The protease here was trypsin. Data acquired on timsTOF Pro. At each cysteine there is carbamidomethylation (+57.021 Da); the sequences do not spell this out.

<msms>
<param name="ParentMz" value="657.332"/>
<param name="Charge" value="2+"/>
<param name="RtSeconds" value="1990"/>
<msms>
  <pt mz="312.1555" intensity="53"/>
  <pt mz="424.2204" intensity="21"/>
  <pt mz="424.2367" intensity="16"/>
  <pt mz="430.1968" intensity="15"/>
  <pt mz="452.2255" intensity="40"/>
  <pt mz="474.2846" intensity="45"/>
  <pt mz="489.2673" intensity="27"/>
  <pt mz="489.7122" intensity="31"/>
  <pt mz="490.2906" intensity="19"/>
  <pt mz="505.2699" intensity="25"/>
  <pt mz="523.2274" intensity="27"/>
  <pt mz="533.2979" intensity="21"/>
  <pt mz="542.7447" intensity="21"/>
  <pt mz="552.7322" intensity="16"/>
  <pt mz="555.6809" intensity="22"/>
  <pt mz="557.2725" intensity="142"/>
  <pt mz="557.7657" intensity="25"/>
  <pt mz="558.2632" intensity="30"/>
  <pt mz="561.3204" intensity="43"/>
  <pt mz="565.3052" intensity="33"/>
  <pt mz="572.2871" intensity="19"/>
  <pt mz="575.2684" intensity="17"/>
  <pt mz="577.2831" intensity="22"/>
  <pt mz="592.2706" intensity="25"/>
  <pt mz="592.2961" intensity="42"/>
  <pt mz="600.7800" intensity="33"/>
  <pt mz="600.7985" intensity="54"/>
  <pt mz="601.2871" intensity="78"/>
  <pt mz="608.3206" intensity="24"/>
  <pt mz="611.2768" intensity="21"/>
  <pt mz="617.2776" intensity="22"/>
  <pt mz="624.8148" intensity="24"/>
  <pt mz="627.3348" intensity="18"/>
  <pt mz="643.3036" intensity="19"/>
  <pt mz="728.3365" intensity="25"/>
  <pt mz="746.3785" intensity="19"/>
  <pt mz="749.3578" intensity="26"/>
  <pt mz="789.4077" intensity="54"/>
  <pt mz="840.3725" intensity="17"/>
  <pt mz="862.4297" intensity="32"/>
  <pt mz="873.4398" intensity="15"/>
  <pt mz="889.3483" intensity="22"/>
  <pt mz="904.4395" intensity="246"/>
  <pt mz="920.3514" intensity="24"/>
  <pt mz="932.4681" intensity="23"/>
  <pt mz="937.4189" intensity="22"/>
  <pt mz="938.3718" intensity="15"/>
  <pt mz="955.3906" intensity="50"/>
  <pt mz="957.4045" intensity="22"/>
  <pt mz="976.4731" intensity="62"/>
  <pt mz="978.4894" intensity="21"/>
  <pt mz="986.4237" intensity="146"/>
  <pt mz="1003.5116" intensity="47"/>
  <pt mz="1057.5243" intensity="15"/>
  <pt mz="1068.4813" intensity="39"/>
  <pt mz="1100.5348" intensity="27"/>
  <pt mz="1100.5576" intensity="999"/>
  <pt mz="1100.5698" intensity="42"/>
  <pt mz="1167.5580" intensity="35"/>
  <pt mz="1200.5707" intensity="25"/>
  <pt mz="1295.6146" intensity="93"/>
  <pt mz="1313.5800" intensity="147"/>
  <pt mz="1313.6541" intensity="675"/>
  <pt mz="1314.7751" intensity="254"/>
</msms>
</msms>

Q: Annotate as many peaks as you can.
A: y4 = 474.2846; y6 +CD = 749.3578; y7 +I = 862.4297; y8 +N = 976.4731; y9++ +H = 557.2725; y10 +S = 1200.5707; y10++ = 600.7800; b4 = 452.2255; b5 +I = 565.3052; b7 +CD = 840.3725; b8 +D = 955.3906; b9 +L = 1068.4813; b10 +V = 1167.5580; y5-NH3 = 572.2871; y10-NH3++ = 592.2706; b8-NH3 = 938.3718; b10-H2O++ = 575.2684; p = 1313.6541

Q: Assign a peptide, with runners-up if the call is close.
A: ISHNICDDLVK
Match probability: 99%

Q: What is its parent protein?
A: PKD domain containing protein (Fjoh_1123, A5FKW5), residues 224 to 234.

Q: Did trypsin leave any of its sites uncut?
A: No, none.

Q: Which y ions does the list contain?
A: y4, y6, y7, y8, y9 and y10.

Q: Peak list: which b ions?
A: b4, b5, b7, b8, b9 and b10.